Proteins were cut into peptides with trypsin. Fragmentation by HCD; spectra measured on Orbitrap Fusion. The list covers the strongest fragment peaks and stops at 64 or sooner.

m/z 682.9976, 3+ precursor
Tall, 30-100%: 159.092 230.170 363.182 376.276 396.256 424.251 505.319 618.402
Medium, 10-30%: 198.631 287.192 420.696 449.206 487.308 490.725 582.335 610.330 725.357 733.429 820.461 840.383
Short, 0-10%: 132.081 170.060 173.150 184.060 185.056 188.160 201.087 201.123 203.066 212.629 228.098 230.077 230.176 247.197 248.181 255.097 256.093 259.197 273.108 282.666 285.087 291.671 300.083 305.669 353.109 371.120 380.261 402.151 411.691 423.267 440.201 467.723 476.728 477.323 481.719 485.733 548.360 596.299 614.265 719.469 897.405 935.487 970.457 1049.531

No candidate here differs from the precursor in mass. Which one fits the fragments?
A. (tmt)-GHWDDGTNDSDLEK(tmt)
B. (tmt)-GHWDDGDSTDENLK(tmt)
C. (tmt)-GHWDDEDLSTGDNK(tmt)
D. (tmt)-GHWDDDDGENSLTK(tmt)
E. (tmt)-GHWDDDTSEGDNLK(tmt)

(A)

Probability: 0.99
Peaks accounted for:
- Imm-W, 159.092
- int(DS-H2O), 185.056
- int(DS), 203.066
- b2(2+), 212.629
- int(ND), 230.077
- whole tag, 230.170
- a1, 259.197
- b1, 287.192
- b3(2+), 305.669
- b4(2+), 363.182
- y1, 376.276
- a2, 396.256
- b5-H2O(2+), 411.691
- b5(2+), 420.696
- b2, 424.251
- b6-H2O(2+), 440.201
- b6(2+), 449.206
- y2-H2O, 487.308
- b7-H2O(2+), 490.725
- y2, 505.319
- a3, 582.335
- b3, 610.330
- b9(2+), 614.265
- y3, 618.402
- b4, 725.357
- y4, 733.429
- y5, 820.461
- b5, 840.383
- b6, 897.405
- y6, 935.487
- y7, 1049.531